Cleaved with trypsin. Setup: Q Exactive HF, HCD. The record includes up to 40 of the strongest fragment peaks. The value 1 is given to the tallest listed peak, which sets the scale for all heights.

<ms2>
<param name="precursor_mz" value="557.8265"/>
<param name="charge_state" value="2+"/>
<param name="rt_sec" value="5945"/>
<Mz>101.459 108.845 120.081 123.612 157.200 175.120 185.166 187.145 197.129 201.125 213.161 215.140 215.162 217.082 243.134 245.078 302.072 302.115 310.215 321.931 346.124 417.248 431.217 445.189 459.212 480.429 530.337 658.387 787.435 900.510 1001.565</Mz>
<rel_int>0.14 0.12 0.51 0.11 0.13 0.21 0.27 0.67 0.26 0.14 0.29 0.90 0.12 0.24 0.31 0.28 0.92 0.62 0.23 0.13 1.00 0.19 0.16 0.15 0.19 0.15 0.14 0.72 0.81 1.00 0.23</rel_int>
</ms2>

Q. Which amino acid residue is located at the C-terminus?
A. Arginine, i.e. R.

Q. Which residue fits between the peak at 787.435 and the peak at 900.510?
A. The two peaks differ by 113.075; this matches leucine or isoleucine (L/I), residue mass 113.084.

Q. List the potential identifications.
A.
1. LTLEQILER (high, 99%)

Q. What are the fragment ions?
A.
- 175.12: y1
- 417.25: y3
- 530.34: y4
- 658.39: y5
- 787.44: y6
- 900.51: y7
- 1001.57: y8
- 215.14: b2
- 197.13: b2-18
- 310.22: b3-18
- 187.15: a2
- 243.13: int. LE

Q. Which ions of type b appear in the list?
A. b2.

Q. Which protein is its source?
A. Uncharacterized protein (BSQ49_12475, A0A3S6QXV3, Liquorilactobacillus hordei), residues 641 to 649.